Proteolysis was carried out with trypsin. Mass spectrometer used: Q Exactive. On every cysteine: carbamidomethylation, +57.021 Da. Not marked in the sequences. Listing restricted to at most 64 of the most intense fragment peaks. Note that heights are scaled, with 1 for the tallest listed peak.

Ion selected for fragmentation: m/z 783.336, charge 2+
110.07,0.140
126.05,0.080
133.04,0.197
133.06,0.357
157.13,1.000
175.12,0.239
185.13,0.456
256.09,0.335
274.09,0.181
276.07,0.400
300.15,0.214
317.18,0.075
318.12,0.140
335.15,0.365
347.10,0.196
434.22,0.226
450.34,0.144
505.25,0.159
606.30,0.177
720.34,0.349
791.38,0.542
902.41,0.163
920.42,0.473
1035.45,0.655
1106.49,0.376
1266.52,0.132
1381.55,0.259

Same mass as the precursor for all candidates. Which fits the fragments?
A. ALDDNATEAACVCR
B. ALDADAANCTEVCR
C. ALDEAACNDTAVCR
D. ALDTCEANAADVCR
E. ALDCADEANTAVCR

E fits best. b and y ions matched to peaks: 7 for A, 7 for B, 9 for C, 7 for D and 14 for E.

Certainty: 0.99
Assigned peaks:
* 157.13 = a2
* 1035.45 = y9
* 791.38 = y7
* 920.42 = y8
* 185.13 = b2
* 276.07 = internal-DC
* 1106.49 = y10
* 335.15 = y2
* 720.34 = y6
* 1381.55 = y12
* 175.12 = y1
* 434.22 = y3
* 300.15 = b3
* 133.04 = immonium C(cam)
* 347.10 = internal-DCA
* 606.30 = y5
* 902.41 = y8-18
* 505.25 = y4
* 318.12 = y2-17
* 1266.52 = y11